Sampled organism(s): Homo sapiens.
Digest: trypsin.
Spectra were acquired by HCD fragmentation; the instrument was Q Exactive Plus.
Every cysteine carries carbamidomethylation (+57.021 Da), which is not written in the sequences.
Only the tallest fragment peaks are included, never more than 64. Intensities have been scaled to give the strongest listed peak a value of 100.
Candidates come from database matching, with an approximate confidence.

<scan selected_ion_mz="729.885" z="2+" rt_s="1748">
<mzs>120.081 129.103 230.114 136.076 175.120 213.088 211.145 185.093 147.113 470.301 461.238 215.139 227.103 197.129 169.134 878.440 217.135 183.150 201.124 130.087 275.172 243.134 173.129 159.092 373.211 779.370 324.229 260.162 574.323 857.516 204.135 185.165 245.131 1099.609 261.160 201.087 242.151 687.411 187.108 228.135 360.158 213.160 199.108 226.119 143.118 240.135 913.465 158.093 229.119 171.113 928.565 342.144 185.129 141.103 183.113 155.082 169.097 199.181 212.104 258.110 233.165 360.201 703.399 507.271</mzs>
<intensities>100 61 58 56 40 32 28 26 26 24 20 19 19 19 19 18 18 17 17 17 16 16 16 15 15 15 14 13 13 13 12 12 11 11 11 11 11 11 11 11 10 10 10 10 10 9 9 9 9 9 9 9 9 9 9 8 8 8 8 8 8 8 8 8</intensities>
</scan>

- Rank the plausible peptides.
    N[+0.9840]PFGNAGLLLGEAGK [firm, 98%]

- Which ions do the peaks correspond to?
  147.113: y1 | 204.135: y2 | 275.172: y3 | 461.238: y5 | 574.323: y6 | 687.411: y7 | 857.516: y9 | 1099.609: y12 | 213.088: b2 | 360.158: b3 | 129.103: y1-H2O | 130.087: y1-NH3 | 187.108: y2-NH3 | 342.144: b3-H2O | 185.093: a2 | 242.151: internal-AGL | 258.110: internal-GEA | 120.081: imm. F

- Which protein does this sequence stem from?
  Very long-chain specific acyl-CoA dehydrogenase, mitochondrial (ACADVL, P49748), residues 493 to 507.